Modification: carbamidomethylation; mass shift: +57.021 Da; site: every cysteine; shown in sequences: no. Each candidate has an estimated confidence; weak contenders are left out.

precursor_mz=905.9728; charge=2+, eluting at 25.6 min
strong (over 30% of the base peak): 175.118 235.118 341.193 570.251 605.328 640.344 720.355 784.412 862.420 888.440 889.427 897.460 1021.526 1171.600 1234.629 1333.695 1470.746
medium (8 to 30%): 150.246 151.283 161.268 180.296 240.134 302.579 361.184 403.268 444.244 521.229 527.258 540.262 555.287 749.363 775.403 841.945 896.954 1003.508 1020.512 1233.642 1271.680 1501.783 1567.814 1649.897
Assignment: SRPLAN[Deamidated]GHPILNNNHR [55%]; none of these [45%]
Precursor neutral mass: 1809.931 Da
Peak labels: y1+ 175.118 | y4+ 540.262 | y10+ 1171.600 | y13+ 1470.746 | y14+ 1567.814 | y14++ 784.412 | b3+ 341.193 | b6+ 640.344 | b12+ 1271.680 | p-H2O++ 896.954 | p-NH3++ 897.460 | internal HP 235.118

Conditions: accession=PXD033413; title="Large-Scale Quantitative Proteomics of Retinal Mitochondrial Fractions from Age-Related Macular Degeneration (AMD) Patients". The specimen is from Homo sapiens. Sample details: material: retinal pigment epithelium, organelle-enriched fraction; clinical group: no AMD (Minnesota Grading System stage 1). Proteins were proteolysed with trypsin. The peptides were measured on Orbitrap Fusion Lumos.